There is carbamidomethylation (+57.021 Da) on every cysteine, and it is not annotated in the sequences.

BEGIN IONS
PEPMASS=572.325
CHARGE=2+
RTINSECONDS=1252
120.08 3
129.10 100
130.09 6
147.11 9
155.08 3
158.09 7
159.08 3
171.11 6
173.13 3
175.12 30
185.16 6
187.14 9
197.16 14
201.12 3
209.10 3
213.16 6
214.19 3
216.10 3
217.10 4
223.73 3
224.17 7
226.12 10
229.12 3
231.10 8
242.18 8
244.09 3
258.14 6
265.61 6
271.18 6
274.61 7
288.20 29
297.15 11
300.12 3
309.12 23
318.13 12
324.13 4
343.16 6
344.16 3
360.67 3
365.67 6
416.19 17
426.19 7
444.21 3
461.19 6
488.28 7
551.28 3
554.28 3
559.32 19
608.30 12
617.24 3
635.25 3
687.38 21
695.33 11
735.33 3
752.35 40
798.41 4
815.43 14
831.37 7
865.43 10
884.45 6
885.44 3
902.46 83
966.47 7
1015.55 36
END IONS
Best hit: KLSQQAAELR
Match confidence: confident, 99%
Alternative assignments: none in contention
Modified residues: none
Matched intensity: 40%
Backbone bonds with an ion: 8 of 9
From protein: Golgin subfamily A member 4 (Golga4, Q91VW5)
Order taken from the database: A7-E8
Annotated peaks: 158.09 y_1-NH3; 175.12 y_1; 214.19 a_2; 224.17 b_2-H2O; 242.18 b_2; 271.18 y_2-NH3; 288.20 y_2; 344.16 int. SQQ; 488.28 y_4; 559.32 y_5; 687.38 y_6; 798.41 y_7-NH3; 815.43 y_7; 884.45 y_8-H2O; 885.44 y_8-NH3; 902.46 y_8; 1015.55 y_9
Another precursor seems to contribute: HADHSSLTLGSGSSTTR/3 at m/z 571.94, with 209.10 b_2; 324.13 b_3; 461.19 b_4; 551.28 y_5; 608.30 y_6; 635.25 b_6; 695.33 y_7; 752.35 y_8; 865.43 y_9

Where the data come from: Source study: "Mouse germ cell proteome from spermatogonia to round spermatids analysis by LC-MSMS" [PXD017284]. The sample comes from Mus musculus. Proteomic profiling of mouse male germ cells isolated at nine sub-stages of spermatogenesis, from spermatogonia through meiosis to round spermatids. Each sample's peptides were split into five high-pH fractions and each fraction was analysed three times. Recorded for this sample: material: male germ cells; fraction: fraction 2. The proteins were cleaved with trypsin. Acquisition: HCD on Q Exactive HF.